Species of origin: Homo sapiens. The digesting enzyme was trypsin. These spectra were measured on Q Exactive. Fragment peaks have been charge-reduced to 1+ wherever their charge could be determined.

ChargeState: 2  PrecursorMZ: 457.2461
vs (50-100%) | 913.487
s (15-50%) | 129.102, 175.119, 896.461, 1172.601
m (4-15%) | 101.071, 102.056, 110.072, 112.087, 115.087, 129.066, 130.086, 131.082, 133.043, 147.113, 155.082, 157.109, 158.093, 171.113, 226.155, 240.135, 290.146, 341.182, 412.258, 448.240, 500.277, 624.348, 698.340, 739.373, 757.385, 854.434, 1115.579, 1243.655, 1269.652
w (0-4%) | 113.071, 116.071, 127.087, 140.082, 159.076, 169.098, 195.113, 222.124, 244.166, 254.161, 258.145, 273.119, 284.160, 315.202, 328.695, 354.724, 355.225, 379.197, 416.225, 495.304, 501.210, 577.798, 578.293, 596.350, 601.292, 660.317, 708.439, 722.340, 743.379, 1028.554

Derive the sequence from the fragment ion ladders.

The neutral mass of the precursor (m/z 457.2461, 2+) is 912.478 Da.

The y-ion series, read from the C-terminus, with a start of 19.018 (water plus a proton):
y1 175.119: +156.101 = R
y2 290.146: +115.027 = D
y(n) 757.385: +467.239 = a gap of unknown composition
Final y -> MH+: 156.10 = R

The b ions, taken from the N-terminus, build up from a proton (1.007):
b2 254.161: +253.154 = perhaps P + R (order unknown)
b4 495.304: +241.143 = perhaps L/I + Q (order unknown)
b5 624.348: +129.044 = E
b6 739.373: +115.025 = D
From the last b ion to the whole peptide (MH+ - H2O): 156.10 = R

Between the cleavages of b 254.161 and y 757.385, by the precursor mass: 97.05 = P

The steps fix RP{241.143}EDR, where a mass stands for residues that they leave open.

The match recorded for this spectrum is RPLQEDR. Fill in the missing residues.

- LQ: calculated 241.143, observed 241.143
Peptide mass: 912.478 Da (calculated).

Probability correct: 0.99
Peak labels:
175.119,y(1)
290.146,y(2)
757.385,y(6)
379.197,y(6)^2
254.161,b(2)
495.304,b(4)
624.348,b(5)
739.373,b(6)
157.109,y(1)-H2O
158.093,y(1)-NH3
273.119,y(2)-NH3
596.350,a(5)
448.240,prec-H2O^2
913.487,prec
101.071,imm(Q)
102.056,imm(E)
112.087,imm(R-NH3)